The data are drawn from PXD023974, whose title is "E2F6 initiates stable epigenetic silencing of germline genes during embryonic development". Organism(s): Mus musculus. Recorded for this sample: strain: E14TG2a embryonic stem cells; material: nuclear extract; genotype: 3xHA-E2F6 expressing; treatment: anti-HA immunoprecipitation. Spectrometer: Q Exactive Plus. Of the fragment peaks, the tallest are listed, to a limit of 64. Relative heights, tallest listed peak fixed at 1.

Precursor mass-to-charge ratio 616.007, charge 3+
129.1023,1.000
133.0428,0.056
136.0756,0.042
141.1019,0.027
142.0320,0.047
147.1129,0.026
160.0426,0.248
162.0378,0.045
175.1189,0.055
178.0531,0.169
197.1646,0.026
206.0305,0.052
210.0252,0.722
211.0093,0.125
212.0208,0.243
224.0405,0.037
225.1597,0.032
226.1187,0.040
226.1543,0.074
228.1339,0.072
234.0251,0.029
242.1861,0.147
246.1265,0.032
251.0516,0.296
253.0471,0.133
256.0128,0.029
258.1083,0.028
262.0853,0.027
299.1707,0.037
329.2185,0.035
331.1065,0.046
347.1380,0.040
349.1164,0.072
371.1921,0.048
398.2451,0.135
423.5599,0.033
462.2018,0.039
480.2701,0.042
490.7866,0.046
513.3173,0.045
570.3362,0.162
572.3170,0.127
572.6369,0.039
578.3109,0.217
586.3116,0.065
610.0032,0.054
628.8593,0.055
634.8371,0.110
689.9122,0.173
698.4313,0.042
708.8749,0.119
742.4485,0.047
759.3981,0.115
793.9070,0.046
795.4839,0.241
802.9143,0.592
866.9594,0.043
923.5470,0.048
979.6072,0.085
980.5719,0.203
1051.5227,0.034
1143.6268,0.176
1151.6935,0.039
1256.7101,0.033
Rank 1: LKSTC(cam)IYGGAPKGPQIR - very strong, 99%
PTMs: carbamidomethylation on C5; Explained intensity: 42%; Bonds covered: 13 of 16; Precursor neutral mass: 1844.999 Da; Order taken from the database: G9-A10, P14-I16
Matched peaks: 802.91 y(15)^2, 795.48 y(7), 578.31 y(16)^3, 980.57 y(10), 1143.63 y(11), 570.34 y(5), 242.19 b(2), 398.25 y(7)^2, 572.32 y(11)^2, 708.87 y(13)^2, 759.40 y(14)^2, 349.12 int STC(cam), 133.04 imm(C(cam)), 175.12 y(1), 628.86 y(12)^2, 610.00 precursor-H2O^3, 923.55 y(9), 793.91 y(15)-H2O^2, 490.79 y(10)^2, 331.11 int STC(cam)-H2O, 513.32 y(4), 866.96 y(16)^2, 698.43 y(6), 136.08 imm(Y), 226.12 int GAP, 462.20 int STC(cam)I, 329.22 b(3), 1051.52 b(10), 1256.71 y(12), 225.16 b(2)-NH3